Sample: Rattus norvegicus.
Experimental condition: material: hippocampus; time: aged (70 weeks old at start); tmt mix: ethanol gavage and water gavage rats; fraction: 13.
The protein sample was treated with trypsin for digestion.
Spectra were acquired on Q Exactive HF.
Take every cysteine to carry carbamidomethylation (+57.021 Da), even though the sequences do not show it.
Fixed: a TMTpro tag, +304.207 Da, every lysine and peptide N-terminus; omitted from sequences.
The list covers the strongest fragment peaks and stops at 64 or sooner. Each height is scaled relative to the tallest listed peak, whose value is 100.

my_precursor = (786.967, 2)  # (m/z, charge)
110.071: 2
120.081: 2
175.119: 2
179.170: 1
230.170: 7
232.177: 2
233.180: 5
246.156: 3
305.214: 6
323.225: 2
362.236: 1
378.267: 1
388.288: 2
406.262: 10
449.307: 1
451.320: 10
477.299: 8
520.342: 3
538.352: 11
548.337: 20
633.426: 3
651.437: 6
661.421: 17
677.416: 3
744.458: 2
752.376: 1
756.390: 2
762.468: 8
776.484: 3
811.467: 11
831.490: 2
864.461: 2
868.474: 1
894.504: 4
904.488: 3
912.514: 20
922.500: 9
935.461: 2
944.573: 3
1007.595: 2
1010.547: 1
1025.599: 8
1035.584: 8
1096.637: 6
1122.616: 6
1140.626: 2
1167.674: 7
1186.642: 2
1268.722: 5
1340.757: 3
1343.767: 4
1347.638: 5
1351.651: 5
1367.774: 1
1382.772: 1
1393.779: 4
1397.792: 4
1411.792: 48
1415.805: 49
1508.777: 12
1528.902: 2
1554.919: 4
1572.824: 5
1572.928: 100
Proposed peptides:
* TAAITCLSK - 99%
Modified residues: only the fixed ones
Chemical formula: C56[13C]14H123N13[15N]4O20S
Monoisotopic mass: 1571.9202 Da
Explained intensity: 59%
Bond coverage: 8 of 8
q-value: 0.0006
Organism: Rattus norvegicus
Measured neutral mass: 1571.919 Da
Termini: one end was not made by the enzyme
Order not fixed by the main ion series: none
Fragment ions:
- 1572.928: parent
- 912.514: y5
- 548.337: b3
- 661.421: b4
- 538.352: y2
- 811.467: y4
- 406.262: b1
- 451.320: y1
- 922.500: b6
- 477.299: b2
- 762.468: b5
- 1035.584: b7
- 1025.599: y6
- 1167.674: y8
- 305.214: cleaved tag
- 651.437: y3
- 1096.637: y7
- 1122.616: b8
- 894.504: y5-H2O
- 633.426: y3-H2O
- 520.342: a3
- 904.488: b6-H2O
- 1007.595: y6-H2O
- 744.458: b5-H2O
- 378.267: a1
- 449.307: a2